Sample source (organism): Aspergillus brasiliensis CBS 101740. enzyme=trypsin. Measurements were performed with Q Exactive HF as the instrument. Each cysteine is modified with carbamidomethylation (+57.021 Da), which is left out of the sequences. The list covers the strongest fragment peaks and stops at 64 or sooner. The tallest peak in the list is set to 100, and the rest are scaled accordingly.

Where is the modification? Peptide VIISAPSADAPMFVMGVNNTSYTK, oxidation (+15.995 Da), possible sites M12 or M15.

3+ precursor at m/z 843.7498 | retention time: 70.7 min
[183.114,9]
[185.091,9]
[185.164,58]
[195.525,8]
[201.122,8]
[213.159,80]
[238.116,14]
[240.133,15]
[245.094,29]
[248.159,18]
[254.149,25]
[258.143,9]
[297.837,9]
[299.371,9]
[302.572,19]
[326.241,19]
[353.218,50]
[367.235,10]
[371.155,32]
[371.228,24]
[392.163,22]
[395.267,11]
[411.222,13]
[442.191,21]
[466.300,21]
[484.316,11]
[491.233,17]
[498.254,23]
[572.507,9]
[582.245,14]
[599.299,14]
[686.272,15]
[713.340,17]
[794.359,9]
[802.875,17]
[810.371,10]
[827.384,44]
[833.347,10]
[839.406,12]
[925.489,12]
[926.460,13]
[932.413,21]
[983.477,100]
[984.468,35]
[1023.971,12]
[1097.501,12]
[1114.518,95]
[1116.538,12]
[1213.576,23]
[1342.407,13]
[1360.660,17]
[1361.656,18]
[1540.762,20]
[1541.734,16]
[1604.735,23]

There is a fit between y10+ at 1114.518, y11+ at 1213.576 and y12+ at 1360.660 and M12, and none between y10+ at 1114.518, y11+ at 1213.576 and y12+ at 1360.660 and M15. The peptide is VIISAPSADAPM[Oxidation]FVMGVNNTSYTK; the site is M12.

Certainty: 0.99
Labelled peaks: 248.159 = y2+ +TK, 411.222 = y3+ +Y, 498.254 = y4+ +S, 599.299 = y5+ +T, 713.340 = y6+ +N, 827.384 = y7+ +N, 926.460 = y8+ +V, 983.477 = y9+ +G, 1114.518 = y10+ +M, 1213.576 = y11+ +V, 1360.660 = y12+ +F, 1604.735 = y14+ +PM[Oxidation], 802.875 = y14++, 213.159 = b2+ +VI, 326.241 = b3+ +I, 484.316 = b5+ +SA, 925.489 = b10+, 810.371 = y7-NH3+, 1097.501 = y10-NH3+, 794.359 = y14-NH3++, 395.267 = b4-H2O+, 466.300 = b5-H2O+, 185.164 = a2+, 183.114 = IS-H2O internal, 185.091 = PS internal, 201.122 = IS internal, 245.094 = PM[Oxidation] internal, 371.155 = PSAD internal, 392.163 = PM[Oxidation]F internal, 442.191 = PSADA internal, 491.233 = PM[Oxidation]FV internal, 1361.656 = y12+ 13C